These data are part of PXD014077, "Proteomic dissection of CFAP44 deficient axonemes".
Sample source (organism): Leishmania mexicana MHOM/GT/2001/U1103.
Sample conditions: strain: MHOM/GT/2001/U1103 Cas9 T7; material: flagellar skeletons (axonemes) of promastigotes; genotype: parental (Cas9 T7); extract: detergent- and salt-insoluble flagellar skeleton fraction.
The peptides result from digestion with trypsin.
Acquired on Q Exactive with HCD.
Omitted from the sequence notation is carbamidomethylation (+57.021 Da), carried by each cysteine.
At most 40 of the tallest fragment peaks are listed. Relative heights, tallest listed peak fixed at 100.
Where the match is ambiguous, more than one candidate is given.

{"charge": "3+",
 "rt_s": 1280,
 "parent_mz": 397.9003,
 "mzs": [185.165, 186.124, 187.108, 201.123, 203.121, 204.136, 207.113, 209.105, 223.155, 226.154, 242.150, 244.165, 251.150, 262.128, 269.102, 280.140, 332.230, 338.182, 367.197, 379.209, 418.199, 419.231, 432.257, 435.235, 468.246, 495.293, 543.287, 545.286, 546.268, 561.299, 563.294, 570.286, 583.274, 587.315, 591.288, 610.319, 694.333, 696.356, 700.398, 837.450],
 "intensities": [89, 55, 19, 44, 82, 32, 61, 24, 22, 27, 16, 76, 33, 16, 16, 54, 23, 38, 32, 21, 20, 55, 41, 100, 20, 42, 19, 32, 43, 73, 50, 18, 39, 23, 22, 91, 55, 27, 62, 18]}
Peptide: IVAAHLQNTPK - very likely, 90%
Modified residues: none | Calculated monoisotopic mass: 1190.6772 Da | Taxon: Leishmania mexicana | Measured neutral mass: 1190.679 Da | Residues the ladder does not order: I1-A4, Q7-T9, P10-K11
Ion assignments: a2 185.17, y2 244.17, y6 700.40, y7++ 419.23, internal AAH 280.14, y2-H2O 226.15, y5 587.32, internal HLQ 379.21, y7 837.45, y5-NH3 570.29, internal VAA 242.15